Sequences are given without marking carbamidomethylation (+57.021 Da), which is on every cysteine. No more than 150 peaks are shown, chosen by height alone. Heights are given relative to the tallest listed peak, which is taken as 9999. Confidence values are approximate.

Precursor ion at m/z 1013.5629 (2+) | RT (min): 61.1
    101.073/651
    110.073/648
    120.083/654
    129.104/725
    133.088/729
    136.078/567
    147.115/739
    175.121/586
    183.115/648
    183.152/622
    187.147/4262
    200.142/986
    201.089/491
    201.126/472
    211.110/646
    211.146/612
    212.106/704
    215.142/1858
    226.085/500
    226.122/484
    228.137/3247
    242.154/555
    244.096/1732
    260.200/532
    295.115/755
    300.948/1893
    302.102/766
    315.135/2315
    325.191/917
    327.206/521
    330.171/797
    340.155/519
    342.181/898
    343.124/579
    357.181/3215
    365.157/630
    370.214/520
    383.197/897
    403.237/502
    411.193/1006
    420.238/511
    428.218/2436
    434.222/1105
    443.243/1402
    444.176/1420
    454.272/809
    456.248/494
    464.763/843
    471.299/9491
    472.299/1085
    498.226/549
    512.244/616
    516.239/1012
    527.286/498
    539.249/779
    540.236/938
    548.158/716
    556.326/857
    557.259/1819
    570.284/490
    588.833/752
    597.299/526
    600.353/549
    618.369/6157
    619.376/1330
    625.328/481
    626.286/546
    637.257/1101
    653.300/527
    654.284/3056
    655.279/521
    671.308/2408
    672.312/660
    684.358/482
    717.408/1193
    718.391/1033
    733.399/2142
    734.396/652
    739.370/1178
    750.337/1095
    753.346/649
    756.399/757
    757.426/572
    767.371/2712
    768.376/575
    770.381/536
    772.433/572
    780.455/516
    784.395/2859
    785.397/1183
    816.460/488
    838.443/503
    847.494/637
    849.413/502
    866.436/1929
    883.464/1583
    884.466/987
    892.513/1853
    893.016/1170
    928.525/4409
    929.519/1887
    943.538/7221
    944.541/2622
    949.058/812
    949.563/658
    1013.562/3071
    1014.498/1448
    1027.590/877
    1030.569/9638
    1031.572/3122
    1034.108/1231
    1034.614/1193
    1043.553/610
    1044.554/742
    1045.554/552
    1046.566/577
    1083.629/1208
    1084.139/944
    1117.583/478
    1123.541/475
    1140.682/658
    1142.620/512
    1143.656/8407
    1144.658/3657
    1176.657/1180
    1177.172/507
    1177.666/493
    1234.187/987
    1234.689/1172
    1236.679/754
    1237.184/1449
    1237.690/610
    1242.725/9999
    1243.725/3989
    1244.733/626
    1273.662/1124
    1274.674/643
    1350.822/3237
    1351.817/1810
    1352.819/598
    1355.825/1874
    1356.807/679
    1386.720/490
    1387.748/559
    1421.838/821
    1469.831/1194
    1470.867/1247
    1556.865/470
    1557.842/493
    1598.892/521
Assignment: LNEAENIVLSPIDFPNLK
Reliability: very strong, 99%
Mods: none
Formula: C92H148N22O29
Cleavages seen: 14 of 17
Source protein: Peptidase T (pepT, A0A2R8A0R2)
Location: 106-123
Protein's organism: Carnobacterium divergens
Measured neutral mass: 2025.111 Da
Interpreted peaks:
y1	147.115
y2	260.200
y4	471.299
y5	618.369
y6	733.399
y8	943.538
y9	1030.569
y10	1143.656
y11	1242.725
y14	1598.892
b2	228.137
b3	357.181
b4	428.218
b5	557.259
b6	671.308
b7	784.395
b8	883.464
y1-H2O	129.104
y4-NH3	454.272
b2-NH3	211.110
b3-NH3	340.155
b4-NH3	411.193
b5-H2O	539.249
b5-NH3	540.236
b6-H2O	653.300
b6-NH3	654.284
b7-NH3	767.371
b8-NH3	866.436
a2	200.142
a7	756.399
p^2+	1013.562
int. LS-H2O	183.115
int. PI-CO	183.152
int. EA	201.089
int. LS	201.126
int. PI	211.146
int. PN	212.106
int. NE-H2O	226.085
int. NE	244.096
int. NEA	315.135
int. PNL	325.191
int. NIV	327.206
int. NEAE	444.176
int. ENIV	456.248
F immonium	120.083
y4 M+1	472.299
y5 M+1	619.376
b6 M+1	672.312
y6 M+1	734.396
b7-NH3 M+1	768.376
b7 M+1	785.397
b8 M+1	884.466
y8 M+1	944.541
y9 M+1	1031.572
y10 M+1	1144.658
y11 M+1	1243.725
y11 M+2	1244.733

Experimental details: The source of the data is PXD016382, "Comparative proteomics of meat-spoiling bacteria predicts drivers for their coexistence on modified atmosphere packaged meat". The sample: material: bacterial cells; medium: meat simulation medium; time: exponential growth phase. Enzyme used for proteolysis: trypsin. The spectra come from Q Exactive HF-X, and fragmentation was by HCD.